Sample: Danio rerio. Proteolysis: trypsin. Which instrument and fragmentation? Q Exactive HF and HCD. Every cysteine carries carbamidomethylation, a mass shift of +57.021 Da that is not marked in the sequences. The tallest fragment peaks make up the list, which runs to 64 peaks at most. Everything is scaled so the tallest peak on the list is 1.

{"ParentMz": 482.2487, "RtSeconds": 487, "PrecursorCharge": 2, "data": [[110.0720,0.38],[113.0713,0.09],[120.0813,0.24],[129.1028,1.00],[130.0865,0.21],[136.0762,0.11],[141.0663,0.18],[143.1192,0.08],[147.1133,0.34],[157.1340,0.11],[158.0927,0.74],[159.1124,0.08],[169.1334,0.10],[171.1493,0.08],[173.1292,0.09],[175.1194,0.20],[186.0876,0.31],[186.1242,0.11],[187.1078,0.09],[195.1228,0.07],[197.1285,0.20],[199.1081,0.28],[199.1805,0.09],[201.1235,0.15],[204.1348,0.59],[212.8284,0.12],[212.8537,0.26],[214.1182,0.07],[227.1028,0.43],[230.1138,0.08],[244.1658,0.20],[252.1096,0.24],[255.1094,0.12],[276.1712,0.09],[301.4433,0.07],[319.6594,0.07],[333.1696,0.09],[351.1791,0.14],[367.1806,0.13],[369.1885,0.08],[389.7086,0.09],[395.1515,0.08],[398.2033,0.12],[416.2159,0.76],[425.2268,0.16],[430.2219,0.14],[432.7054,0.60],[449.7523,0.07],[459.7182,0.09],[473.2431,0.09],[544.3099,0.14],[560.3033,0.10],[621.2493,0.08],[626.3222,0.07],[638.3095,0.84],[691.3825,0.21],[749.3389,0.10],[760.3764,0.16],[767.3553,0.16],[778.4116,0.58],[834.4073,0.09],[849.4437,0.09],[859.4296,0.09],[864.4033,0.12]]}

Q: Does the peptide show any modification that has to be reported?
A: No, nothing to report.

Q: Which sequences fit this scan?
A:
  NASFKPDGK	0.99

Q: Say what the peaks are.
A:
| m/z | ion |
|---|---|
| 147.1133 | y1 |
| 204.1348 | y2 |
| 416.2159 | y4 |
| 544.3099 | y5 |
| 691.3825 | y6 |
| 778.4116 | y7 |
| 389.7086 | y7^2 |
| 849.4437 | y8 |
| 425.2268 | y8^2 |
| 186.0876 | b2 |
| 129.1028 | y1-H2O |
| 130.0865 | y1-NH3 |
| 186.1242 | y2-H2O |
| 187.1078 | y2-NH3 |
| 398.2033 | y4-H2O |
| 255.1094 | b3-H2O |
| 158.0927 | a2 |
| 473.2431 | parent-H2O^2 |
| 120.0813 | imm. F |

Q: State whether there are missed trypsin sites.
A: None.

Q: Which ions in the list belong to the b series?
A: b2.

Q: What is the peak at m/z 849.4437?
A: The signal at m/z 849.4437 corresponds to y8, namely the last 8 residues (ASFKPDGK), charge 1+.